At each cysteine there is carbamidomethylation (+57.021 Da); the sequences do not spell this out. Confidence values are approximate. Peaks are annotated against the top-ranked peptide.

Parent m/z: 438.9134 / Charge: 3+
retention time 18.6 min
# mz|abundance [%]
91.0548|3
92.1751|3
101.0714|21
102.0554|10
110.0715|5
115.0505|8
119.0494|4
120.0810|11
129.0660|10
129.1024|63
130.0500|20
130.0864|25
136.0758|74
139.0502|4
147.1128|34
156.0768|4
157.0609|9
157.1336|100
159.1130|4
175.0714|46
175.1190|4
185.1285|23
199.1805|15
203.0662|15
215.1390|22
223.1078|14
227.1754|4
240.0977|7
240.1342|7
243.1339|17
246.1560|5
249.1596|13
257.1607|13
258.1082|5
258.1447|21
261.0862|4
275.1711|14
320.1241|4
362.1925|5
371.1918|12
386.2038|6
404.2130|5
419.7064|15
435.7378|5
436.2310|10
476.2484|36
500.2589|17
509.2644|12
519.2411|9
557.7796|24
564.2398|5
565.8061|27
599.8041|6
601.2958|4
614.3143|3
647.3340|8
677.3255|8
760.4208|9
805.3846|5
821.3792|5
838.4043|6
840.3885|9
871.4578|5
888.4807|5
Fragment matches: {"147.11": "y1 +K", "275.17": "y2 +Q", "404.21": "y3 +E", "519.24": "y4 +D", "647.33": "y5 +K", "760.42": "y6 +L", "888.48": "y7 +Q", "509.26": "y8 2+ +E", "565.81": "y9 2+ +I", "185.13": "b2 +AL", "129.10": "y1-H2O", "130.09": "y1-NH3", "257.16": "y2-H2O", "258.14": "y2-NH3", "386.20": "y3-H2O", "871.46": "y7-NH3", "435.74": "y7-H2O 2+", "436.23": "y7-NH3 2+", "500.26": "y8-H2O 2+", "157.13": "a2", "371.19": "IEQ internal", "101.07": "imm. Q", "102.06": "imm. E"}
Peptide matches:
1) ALIEQLKDEQK, 99%
Formula: C57H99N15O20
Calculated monoisotopic mass: 1313.7191 Da
Mass error: -0.5 ppm
Share of listed intensity explained: 49%
Protein: Glutamyl-tRNA amidotransferase (VSAL_I2695, B6EM16)
Protein positions: 2-12
Precursor neutral mass: 1313.718 Da
Stretches of unproven order: A1-L2

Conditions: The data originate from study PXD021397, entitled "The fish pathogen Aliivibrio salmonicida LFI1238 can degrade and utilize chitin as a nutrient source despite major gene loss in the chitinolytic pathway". Sample origin: Aliivibrio salmonicida LFI1238. The sample: strain: LFI1238; medium: minimal medium with 1% beta-chitin as sole carbon source; time: mid-exponential phase. Digested with trypsin. Mass spectrometer Q Exactive, fragmentation HCD.